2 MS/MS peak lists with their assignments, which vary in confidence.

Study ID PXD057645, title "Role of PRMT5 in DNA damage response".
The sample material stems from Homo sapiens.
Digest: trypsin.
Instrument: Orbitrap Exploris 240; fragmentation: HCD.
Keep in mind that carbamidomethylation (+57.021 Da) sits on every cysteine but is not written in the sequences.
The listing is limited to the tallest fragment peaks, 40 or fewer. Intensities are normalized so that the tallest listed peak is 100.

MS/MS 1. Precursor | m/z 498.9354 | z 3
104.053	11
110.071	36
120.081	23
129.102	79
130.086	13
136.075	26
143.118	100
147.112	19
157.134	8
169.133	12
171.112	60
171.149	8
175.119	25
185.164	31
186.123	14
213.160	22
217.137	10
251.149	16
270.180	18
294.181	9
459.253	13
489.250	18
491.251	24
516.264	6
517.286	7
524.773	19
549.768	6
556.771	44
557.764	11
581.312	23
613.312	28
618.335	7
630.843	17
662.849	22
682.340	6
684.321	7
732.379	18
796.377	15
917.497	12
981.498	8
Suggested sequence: AVVLMGKNTM(ox)MRK
Confidence: medium
Other possibilities: AVVLMGKNTMM(ox)RK (very low)
Interpreted peaks for the first candidate:
| m/z | ion |
|---|---|
| 104.05 | M immonium |
| 129.10 | y1-H2O |
| 130.09 | y1-NH3 |
| 143.12 | a2 |
| 147.11 | y1 |
| 171.11 | b2 |
| 185.16 | internal VL-CO |
| 186.12 | internal GK |
| 213.16 | internal VL |
| 270.18 | b3 |
| 459.25 | y8-CH4SO 2+ |
| 491.25 | y8 2+ |
| 517.29 | y4-CH4SO |
| 524.77 | y9-CH4SO 2+ |
| 556.77 | y9 2+ |
| 581.31 | y10-CH4SO 2+ |
| 613.31 | y10 2+ |
| 618.34 | y5-CH4SO |
| 630.84 | y11-CH4SO 2+ |
| 662.85 | y11 2+ |
| 682.34 | y5 |
| 732.38 | y6-CH4SO |
| 796.38 | y6 |
| 917.50 | y8-CH4SO |
| 981.50 | y8 |

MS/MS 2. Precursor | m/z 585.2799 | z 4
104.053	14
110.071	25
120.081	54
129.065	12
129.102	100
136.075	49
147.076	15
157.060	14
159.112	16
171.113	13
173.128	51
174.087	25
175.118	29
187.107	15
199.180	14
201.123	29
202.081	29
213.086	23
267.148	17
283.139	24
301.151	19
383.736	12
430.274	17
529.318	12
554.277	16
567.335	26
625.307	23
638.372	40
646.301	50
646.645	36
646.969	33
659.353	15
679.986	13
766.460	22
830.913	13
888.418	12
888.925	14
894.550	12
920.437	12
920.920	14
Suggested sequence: NSVTPDMM(ox)EEMYKKAHAAIR
Confidence: low
Other possibilities: NSVTPDM(ox)MEEMYKKAHAAIR (low)
Interpreted peaks for the first candidate:
| m/z | ion |
|---|---|
| 104.05 | M immonium |
| 110.07 | H immonium |
| 136.08 | Y immonium |
| 159.11 | internal SV-CO |
| 173.13 | internal VT-CO |
| 174.09 | a2 |
| 175.12 | y1 |
| 187.11 | internal SV |
| 201.12 | internal VT |
| 202.08 | b2 |
| 213.09 | internal PD |
| 283.14 | b3-H2O |
| 301.15 | b3 |
| 383.74 | y7 2+ |
| 430.27 | y4 |
| 529.32 | y9 2+ |
| 567.34 | y5 |
| 638.37 | y6 |
| 646.30 | y16 3+ |
| 659.35 | y11 2+ |
| 679.99 | y17 3+ |
| 766.46 | y7 |
| 894.55 | y8 |
| 920.44 | y15 2+ |